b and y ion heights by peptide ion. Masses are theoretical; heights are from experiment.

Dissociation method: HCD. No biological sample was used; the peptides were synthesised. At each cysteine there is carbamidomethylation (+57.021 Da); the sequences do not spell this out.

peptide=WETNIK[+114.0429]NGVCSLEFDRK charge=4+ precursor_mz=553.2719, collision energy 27
<662.819, 100> [y11^2+]
<605.798, 43> [y10^2+]
<694.352, 41> [y5]
<565.309, 30> [y4]
<527.753, 29> [y8^2+]
<644.304, 25> [b5]
<632.320, 23> [y15^3+]
<783.888, 22> [y12^2+]
<316.129, 18> [b2]
<894.468, 14> [y7]
<303.214, 11> [y2]
<1054.499, 11> [y8]
<522.928, 9> [y12^3+]
<577.287, 9> [y9^2+]
<675.334, 9> [y16^3+]
<807.436, 9> [y6]
<531.220, 8> [b4]
<560.623, 8> [y13^3+]
<418.241, 7> [y3]
<840.430, 7> [y13^2+]
<283.158, 6> [y4^2+]
<147.113, 5> [y1]
<152.111, 5> [y2^2+]
<417.177, 5> [b3]
<447.738, 5> [y7^2+]
<347.680, 4> [y5^2+]
<598.637, 4> [y14^3+]
<404.222, 3> [y6^2+]
<529.257, 3> [b8^2+]
<897.452, 3> [y14^2+]

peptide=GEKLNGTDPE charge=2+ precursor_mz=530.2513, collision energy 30
<245.113, 100> [y2]
<815.389, 38> [b8]
<360.140, 8> [y3]
<428.250, 8> [b4]
<542.293, 5> [b5]
<187.071, 3> [b2]
<315.166, 3> [b3]
<700.362, 3> [b7]
<873.431, 3> [y8]
<148.060, 2> [y1]
<408.198, 2> [b8^2+]
<599.315, 2> [b6]
<632.252, 1> [y6]

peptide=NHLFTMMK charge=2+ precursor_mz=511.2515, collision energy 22
<770.394, 100> [y6]
<252.109, 86> [b2]
<657.310, 44> [y5]
<454.230, 41> [y7^2+]
<365.193, 33> [b3]
<147.113, 19> [y1]
<875.390, 16> [b7]
<744.350, 15> [b6]
<278.153, 12> [y2]
<510.241, 10> [y4]
<613.309, 7> [b5]
<409.194, 4> [y3]

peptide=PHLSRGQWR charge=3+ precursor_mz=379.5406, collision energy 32
<451.751, 100> [y7^2+]
<520.281, 74> [y8^2+]
<235.119, 27> [b2]
<395.209, 27> [y6^2+]
<175.119, 25> [y1]
<546.278, 13> [y4]
<361.198, 5> [y2]
<351.693, 2> [y5^2+]
<489.257, 2> [y3]
<789.411, 1> [y6]